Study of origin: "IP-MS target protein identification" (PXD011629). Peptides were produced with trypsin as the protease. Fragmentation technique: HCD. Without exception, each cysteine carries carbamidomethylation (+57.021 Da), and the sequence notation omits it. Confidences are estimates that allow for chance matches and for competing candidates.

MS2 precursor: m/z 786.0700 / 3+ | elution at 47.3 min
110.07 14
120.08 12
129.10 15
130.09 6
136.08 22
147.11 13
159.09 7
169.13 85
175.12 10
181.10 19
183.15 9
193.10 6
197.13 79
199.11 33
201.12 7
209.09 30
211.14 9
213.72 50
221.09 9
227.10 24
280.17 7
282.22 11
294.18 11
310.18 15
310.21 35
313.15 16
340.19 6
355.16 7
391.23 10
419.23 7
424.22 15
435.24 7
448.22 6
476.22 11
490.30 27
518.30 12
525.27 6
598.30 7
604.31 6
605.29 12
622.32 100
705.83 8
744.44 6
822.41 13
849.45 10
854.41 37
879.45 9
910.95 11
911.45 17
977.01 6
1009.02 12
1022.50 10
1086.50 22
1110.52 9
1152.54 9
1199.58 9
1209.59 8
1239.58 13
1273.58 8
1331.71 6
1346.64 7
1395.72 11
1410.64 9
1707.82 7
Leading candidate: EPIPVLPTVHYNM(ox)GGIPTNYK 0.99
Modifications: oxidation on M13
Formula: C108H166N26O31S
Matched intensity: 73%
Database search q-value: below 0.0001
Measured neutral mass: 2355.188 Da
Residues the ladder does not order: E1-P2, P4-V5, P7-V9, N12-M13, G14-I16
Ion assignments: 622.32 y5 | 169.13 int(PV-CO) | 197.13 int(PV) | 854.41 y15++ | 310.21 int(IPV) | 199.11 a2 | 209.09 b2-H2O | 227.10 b2 | 136.08 Imm-Y | 911.45 y16++ 13C | 313.15 int(PTN) | 424.22 y3 | 310.18 y2 | 129.10 y1-H2O | 110.07 Imm-H | 822.41 y15-CH4SO++ | 147.11 y1 | 1009.02 y18++ | 518.30 b5-H2O | 605.29 y5-NH3 | 910.95 y16++ | 476.22 int(PTNY) | 849.45 y8 | 211.14 int(PI) | 1410.64 y12 | 1110.52 y10 | 183.15 int(PI-CO) | 705.83 y12++ | 1273.58 y11 | 1209.59 y11-CH4SO | 419.23 b4-H2O | 201.12 int(TV) | 1707.82 y15 | 435.24 int(PTVH) | 598.30 int(PTVHY) | 1346.64 y12-CH4SO | 340.19 b3 | 977.01 y18-CH4SO++ | 525.27 y4 | 604.31 y5-H2O | 130.09 y1-NH3